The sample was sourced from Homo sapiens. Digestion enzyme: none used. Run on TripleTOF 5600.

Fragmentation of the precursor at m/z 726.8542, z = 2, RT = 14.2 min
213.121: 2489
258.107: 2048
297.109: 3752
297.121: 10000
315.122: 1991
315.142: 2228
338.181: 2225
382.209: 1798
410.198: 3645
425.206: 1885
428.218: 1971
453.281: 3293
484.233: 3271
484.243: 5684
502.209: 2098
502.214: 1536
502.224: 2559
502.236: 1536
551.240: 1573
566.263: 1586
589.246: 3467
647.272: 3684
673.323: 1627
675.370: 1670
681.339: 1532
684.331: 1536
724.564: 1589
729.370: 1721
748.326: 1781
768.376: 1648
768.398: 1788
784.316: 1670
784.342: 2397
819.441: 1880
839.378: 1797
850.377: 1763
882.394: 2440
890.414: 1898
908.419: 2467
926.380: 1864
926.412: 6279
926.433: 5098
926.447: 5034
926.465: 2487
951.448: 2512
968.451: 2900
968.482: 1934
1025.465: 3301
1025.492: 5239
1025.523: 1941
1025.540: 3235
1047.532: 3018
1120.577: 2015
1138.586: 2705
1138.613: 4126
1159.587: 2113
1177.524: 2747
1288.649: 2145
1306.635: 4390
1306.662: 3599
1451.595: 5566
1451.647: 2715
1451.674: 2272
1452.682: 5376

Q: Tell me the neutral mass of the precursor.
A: That works out to 1451.694 Da: (m/z − 1.00728) × 2.

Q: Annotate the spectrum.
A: y4 = 502.21 | y5 +S = 589.25 | y7 +IH = 839.38 | y8 +S = 926.41 | y9 +V = 1025.49 | y10 +L = 1138.59 | b3 +EGQ = 315.12 | b4 +L = 428.22 | b12 = 1306.64 | y2-H2O = 258.11 | y8-H2O = 908.42 | y10-H2O = 1120.58 | b3-H2O = 297.12 | b4-H2O = 410.20 | b11-H2O = 1159.59 | b12-H2O = 1288.65 | precursor = 1452.68 | SIH internal = 338.18

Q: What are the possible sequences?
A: EGQLVSIHSPEEQ
Match confidence: 0.99

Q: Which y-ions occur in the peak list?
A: y4, y5, y7, y8, y9 and y10.

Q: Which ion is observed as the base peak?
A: What appears at m/z 297.121 is b3-H2O, namely the first 3 residues (EGQ), charge 1+ after loss of water.